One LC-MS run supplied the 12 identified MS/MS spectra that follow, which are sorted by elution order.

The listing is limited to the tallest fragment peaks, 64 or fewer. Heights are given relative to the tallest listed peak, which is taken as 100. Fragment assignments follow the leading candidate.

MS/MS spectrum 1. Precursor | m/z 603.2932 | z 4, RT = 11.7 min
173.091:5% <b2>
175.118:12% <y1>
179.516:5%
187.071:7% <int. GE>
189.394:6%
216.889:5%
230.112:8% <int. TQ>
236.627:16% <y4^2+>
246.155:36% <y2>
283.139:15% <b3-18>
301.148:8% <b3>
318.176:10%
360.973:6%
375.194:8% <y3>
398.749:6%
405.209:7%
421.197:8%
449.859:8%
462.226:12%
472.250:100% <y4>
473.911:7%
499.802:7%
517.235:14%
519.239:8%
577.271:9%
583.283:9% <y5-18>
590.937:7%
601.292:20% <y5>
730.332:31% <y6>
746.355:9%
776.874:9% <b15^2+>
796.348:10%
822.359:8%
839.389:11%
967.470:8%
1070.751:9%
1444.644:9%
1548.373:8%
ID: ATQVGEKPPKDESANQEEPEAR
Assignment confidence: good, 90%
Also possible: none found

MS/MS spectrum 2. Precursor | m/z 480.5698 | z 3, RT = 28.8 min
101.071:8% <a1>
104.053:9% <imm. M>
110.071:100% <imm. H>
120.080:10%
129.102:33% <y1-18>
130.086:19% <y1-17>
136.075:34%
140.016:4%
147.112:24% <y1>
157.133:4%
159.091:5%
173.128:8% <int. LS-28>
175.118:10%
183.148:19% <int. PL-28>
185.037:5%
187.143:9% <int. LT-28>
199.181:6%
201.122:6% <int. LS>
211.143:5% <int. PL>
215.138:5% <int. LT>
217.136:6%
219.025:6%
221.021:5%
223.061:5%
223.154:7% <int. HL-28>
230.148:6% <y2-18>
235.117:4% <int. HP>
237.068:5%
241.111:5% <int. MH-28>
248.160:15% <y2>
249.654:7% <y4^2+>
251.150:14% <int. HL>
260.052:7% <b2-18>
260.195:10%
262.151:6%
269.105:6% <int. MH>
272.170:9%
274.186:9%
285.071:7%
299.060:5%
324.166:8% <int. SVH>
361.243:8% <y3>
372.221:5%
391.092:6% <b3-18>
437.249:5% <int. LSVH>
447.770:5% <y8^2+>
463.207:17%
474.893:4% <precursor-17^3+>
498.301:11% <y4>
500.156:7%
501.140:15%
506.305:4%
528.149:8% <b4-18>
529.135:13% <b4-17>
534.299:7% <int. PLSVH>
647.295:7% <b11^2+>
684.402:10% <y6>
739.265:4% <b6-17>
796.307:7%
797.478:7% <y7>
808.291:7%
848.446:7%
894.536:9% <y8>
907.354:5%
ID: QC[+45.9877]MHPLSVHLTK
Assignment confidence: good, 90%
Also possible: none found

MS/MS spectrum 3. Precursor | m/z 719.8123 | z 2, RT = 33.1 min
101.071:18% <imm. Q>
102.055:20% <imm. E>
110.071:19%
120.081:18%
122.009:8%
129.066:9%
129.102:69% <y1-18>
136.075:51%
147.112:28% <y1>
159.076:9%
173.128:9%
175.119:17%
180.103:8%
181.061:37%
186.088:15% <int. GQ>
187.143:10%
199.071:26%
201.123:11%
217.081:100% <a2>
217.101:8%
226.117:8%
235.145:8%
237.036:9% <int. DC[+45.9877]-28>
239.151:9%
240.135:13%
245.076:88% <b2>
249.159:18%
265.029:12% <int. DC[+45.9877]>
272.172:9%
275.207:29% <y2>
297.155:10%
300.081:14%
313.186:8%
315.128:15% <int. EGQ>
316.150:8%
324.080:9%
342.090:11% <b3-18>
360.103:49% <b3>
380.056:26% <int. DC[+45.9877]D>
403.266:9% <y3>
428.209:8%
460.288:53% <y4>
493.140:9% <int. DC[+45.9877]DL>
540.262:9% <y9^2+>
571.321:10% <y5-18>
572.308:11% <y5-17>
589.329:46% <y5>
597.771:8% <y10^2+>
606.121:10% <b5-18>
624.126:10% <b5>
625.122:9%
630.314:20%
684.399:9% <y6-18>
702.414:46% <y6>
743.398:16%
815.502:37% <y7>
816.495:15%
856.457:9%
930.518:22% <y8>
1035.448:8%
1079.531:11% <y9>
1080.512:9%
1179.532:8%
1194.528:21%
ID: DEDC[+45.9877]DLLEGQKK
Assignment confidence: good, 90%
Also possible: none found

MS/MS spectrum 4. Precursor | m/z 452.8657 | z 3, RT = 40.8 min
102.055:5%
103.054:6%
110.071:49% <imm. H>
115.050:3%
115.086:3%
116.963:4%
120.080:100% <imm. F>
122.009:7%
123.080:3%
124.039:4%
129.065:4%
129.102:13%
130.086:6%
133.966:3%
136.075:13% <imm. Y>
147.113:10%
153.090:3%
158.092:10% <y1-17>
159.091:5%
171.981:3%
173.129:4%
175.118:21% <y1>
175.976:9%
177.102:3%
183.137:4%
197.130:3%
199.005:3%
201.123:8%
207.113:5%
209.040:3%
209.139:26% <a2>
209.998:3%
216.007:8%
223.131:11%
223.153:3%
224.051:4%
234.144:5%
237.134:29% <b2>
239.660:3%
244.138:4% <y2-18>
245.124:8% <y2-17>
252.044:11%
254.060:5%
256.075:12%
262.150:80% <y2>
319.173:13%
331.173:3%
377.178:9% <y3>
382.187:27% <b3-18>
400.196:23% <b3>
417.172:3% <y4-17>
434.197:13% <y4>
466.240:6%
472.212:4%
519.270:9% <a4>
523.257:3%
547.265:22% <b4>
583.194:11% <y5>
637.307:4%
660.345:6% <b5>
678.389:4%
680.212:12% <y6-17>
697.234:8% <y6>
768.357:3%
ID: HVYFINC[+45.9877]GDSR
Assignment confidence: good, 90%
Also possible: none found

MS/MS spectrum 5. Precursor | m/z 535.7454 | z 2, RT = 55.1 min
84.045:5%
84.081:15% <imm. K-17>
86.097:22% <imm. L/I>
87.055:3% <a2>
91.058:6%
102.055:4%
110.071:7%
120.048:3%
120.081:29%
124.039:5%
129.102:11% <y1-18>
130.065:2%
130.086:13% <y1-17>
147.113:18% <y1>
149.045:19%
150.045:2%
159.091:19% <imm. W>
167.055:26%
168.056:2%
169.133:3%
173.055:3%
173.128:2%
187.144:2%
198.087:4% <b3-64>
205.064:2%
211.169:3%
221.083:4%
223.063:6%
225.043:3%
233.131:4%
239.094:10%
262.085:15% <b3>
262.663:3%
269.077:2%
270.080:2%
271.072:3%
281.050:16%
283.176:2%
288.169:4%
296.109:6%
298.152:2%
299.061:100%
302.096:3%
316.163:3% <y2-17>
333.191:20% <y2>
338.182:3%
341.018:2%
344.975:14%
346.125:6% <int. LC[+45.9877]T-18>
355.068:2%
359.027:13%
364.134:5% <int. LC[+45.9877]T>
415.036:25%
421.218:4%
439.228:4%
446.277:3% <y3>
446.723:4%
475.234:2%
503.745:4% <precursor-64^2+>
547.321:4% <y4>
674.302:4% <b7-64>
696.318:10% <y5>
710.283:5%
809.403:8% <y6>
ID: GGM[+15.9949]LC[+45.9877]TLWK
Assignment confidence: good, 90%
Also possible: none found

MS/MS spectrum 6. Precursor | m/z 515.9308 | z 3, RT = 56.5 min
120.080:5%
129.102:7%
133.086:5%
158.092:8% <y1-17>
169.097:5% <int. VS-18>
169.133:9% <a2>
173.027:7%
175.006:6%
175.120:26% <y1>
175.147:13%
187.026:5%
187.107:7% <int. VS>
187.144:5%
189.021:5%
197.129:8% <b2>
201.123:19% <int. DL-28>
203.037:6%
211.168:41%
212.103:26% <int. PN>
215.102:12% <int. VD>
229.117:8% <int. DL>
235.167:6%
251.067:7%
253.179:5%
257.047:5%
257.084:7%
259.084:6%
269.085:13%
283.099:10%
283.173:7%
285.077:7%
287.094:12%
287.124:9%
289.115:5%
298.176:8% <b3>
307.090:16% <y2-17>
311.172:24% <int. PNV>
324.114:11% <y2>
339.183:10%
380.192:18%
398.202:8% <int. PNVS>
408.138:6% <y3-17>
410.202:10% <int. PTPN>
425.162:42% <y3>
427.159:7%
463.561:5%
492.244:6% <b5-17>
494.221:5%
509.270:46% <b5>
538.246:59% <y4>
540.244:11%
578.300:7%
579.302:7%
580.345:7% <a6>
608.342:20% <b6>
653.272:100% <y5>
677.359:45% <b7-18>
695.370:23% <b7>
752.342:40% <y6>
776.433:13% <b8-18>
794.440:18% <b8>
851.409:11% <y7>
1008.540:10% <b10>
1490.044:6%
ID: VPTPNVSVVDLTC[+45.9877]R
Assignment confidence: good, 85%
Also possible: something else (speculative, 15%)

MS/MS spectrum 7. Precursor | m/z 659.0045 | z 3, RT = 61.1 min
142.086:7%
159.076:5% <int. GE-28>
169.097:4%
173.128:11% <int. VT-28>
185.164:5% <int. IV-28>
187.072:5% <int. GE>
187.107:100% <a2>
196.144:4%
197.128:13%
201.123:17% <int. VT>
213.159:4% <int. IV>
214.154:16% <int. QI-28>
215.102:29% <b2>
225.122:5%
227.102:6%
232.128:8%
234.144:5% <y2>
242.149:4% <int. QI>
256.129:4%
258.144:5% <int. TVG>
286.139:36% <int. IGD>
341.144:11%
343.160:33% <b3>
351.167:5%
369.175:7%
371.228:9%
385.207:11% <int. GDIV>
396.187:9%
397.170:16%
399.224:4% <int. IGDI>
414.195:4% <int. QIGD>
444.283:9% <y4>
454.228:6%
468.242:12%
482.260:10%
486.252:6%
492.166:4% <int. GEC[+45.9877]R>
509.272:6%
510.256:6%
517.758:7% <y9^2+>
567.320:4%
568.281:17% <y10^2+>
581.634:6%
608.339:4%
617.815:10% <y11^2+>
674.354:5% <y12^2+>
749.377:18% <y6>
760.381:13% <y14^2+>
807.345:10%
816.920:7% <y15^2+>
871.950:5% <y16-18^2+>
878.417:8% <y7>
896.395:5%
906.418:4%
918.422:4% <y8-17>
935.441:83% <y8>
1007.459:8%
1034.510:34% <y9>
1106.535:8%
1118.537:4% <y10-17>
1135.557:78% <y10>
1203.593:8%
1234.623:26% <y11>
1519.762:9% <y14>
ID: DVQIGDIVTVGEC[+45.9877]RPLSK
Assignment confidence: good, 90%
Also possible: none found

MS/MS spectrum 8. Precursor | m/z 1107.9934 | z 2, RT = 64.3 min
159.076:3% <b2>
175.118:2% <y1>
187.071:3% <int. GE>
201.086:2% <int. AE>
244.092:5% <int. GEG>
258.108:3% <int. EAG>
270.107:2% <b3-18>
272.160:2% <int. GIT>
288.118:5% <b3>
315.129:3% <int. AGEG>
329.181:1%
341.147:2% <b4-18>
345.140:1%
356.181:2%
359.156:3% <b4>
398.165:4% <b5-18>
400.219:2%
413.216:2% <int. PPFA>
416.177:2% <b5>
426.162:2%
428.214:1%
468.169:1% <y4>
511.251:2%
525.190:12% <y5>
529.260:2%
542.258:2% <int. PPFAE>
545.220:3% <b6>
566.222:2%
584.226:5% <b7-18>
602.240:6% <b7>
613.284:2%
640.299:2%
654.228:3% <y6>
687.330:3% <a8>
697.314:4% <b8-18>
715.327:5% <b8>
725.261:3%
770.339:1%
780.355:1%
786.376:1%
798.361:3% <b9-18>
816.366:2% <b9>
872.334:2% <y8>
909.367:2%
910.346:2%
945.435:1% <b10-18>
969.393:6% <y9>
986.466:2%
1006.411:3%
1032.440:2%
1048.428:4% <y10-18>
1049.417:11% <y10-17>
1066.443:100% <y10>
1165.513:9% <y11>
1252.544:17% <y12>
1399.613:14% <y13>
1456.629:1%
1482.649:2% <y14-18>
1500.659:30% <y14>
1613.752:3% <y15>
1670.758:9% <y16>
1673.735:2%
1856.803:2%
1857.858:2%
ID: SAEAGEGITFSVPPFAEGGSC[+45.9877]R
Assignment confidence: good, 90%
Also possible: none found

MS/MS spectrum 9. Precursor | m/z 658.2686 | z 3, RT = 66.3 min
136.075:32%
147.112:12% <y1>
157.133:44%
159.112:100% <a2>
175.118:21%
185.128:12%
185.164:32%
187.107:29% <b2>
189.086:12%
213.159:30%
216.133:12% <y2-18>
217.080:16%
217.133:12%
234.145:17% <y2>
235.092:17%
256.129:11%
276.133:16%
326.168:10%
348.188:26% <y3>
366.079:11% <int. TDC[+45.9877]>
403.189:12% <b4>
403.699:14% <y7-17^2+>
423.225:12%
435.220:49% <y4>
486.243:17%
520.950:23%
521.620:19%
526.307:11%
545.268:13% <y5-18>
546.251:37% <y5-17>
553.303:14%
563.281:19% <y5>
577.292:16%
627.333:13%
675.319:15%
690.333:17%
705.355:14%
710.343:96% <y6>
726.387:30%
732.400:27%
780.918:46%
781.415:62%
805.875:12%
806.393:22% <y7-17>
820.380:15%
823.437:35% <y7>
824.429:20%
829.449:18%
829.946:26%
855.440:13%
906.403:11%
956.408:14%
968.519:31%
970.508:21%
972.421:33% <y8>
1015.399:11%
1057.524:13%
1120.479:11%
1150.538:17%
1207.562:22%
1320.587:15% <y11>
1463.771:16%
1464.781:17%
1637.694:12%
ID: SVTDC[+45.9877]TSNFC[+45.9877]LFQSNSK
Assignment confidence: good, 90%
Also possible: none found

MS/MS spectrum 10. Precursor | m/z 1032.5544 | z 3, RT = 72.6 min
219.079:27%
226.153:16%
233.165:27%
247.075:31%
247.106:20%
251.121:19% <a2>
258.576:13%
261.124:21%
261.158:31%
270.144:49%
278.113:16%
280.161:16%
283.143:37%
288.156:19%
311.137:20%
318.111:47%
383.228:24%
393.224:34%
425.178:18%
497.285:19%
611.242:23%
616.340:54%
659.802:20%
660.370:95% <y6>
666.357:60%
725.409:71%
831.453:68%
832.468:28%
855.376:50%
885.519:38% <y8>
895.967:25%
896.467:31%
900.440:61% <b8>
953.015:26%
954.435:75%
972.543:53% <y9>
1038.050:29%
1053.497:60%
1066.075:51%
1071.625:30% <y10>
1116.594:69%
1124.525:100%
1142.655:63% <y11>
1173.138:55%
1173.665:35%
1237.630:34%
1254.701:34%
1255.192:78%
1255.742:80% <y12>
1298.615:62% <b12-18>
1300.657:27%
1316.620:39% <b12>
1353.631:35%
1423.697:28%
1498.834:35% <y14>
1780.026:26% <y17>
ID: MFNHLSAVSESIPALGWIAVSPKPGPYVK
Assignment confidence: good, 90%
Also possible: none found

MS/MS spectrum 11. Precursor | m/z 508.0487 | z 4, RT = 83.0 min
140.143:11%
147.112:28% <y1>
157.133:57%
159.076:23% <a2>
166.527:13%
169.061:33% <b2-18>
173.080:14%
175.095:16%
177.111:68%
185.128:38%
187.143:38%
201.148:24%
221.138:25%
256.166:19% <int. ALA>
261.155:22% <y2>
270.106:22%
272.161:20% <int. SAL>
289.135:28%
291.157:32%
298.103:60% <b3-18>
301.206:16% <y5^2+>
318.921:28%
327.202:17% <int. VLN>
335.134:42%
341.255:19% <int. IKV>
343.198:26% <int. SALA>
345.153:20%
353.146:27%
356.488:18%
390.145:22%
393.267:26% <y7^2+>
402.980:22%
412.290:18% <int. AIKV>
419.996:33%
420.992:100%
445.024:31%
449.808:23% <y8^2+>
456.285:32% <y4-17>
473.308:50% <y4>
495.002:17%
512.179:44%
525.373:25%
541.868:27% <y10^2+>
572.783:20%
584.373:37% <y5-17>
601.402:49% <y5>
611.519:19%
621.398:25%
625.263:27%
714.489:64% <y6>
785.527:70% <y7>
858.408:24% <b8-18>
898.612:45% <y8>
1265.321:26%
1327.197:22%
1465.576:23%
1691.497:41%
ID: EGEMTLKSALALAIKVLNK
Assignment confidence: good, 90%
Also possible: none found

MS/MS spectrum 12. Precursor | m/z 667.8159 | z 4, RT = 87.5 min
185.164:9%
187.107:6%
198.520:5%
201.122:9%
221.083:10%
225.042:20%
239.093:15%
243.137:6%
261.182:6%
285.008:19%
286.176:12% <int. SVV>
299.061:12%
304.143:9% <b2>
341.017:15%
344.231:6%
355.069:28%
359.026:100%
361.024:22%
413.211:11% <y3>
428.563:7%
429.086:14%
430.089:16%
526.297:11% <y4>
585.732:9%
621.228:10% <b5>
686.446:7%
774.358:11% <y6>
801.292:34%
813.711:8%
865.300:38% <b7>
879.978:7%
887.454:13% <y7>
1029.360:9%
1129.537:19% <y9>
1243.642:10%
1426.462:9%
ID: RM[+15.9949]PC[+45.9877]AEDYLSVVLNQLC[+45.9877]VLHEK
Assignment confidence: good, 90%
Also possible: none found

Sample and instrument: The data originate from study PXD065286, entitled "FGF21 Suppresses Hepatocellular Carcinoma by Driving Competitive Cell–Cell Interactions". Source species: Canis lupus familiaris. The proteins underwent trypsin digestion. Spectra were acquired on Q Exactive.